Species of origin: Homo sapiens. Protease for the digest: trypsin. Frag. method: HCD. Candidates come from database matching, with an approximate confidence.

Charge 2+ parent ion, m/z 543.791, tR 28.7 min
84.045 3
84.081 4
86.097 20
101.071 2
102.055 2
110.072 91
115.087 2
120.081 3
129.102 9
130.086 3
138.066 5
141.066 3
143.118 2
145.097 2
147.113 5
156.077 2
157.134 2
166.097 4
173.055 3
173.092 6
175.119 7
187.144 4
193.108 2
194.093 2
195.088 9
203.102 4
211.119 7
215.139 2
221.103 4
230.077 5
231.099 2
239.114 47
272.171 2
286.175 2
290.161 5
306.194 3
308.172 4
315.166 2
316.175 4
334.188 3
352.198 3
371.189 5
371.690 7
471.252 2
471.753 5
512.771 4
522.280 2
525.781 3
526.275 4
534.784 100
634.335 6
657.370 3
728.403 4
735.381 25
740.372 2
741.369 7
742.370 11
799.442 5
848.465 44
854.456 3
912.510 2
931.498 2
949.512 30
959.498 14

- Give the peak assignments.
  175.12 = y1, 634.34 = y5, 735.38 = y6, 848.47 = y7, 949.51 = y8, 239.11 = b2, 352.20 = b3, 931.50 = y8-H2O, 221.10 = b2-H2O, 334.19 = b3-H2O, 211.12 = a2, 534.78 = parent-H2O++, 187.14 = int. TI-CO, 215.14 = int. TI, 86.10 = imm(L/I), 110.07 = imm(H)

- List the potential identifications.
  - HTITVSC[+57.0215]LR, confident, 99%